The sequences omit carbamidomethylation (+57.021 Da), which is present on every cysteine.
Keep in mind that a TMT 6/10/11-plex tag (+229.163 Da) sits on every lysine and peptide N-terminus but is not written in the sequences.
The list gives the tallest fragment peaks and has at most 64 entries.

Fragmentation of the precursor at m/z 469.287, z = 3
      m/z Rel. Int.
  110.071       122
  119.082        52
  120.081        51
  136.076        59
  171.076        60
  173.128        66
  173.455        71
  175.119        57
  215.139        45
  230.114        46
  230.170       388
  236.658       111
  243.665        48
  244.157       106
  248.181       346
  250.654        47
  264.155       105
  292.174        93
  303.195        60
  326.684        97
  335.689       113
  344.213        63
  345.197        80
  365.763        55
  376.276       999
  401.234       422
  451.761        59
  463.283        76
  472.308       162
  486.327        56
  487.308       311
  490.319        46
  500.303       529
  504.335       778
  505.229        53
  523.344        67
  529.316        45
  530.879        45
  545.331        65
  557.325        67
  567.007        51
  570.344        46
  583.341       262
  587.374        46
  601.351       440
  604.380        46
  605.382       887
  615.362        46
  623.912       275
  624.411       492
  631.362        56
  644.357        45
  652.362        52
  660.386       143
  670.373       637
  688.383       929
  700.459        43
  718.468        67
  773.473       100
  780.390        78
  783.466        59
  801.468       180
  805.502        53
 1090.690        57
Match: NGVTSLTQK (0.99)
Mods: only the fixed ones; Formula: C55[13C]8H110N14[15N]2O19; Calculated mass: 1404.8342 Da; Explained intensity: 70%; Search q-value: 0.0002; Species: Homo sapiens; Measured neutral mass: 1404.839 Da; Order not shown by the fragments: none
Peak labels:
- y1, 376.276
- y2, 504.335
- y3, 605.382
- y3++, 303.195
- y4, 718.468
- y5, 805.502
- b1, 344.213
- b2, 401.234
- b3, 500.303
- b4, 601.351
- b5, 688.383
- b6, 801.468
- y2-H2O, 486.327
- y2-NH3, 487.308
- y2-NH3++, 244.157
- y3-H2O, 587.374
- y4-H2O, 700.459
- b4-H2O, 583.341
- b5-H2O, 670.373
- a3, 472.308
- a5, 660.386
- a6, 773.473
- precursor-H2O+++, 463.283
- int LT, 215.139
- int TQ, 230.114
- whole tag, 230.170

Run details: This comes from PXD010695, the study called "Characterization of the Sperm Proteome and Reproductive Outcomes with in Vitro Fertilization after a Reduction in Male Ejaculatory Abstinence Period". Species of origin: Homo sapiens. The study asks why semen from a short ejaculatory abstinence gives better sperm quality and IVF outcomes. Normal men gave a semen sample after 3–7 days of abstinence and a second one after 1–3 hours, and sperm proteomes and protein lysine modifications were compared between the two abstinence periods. Conditions of this sample: material: sperm from semen; clinical group: normal. Proteins were digested with trypsin. Measured on Orbitrap Fusion (HCD).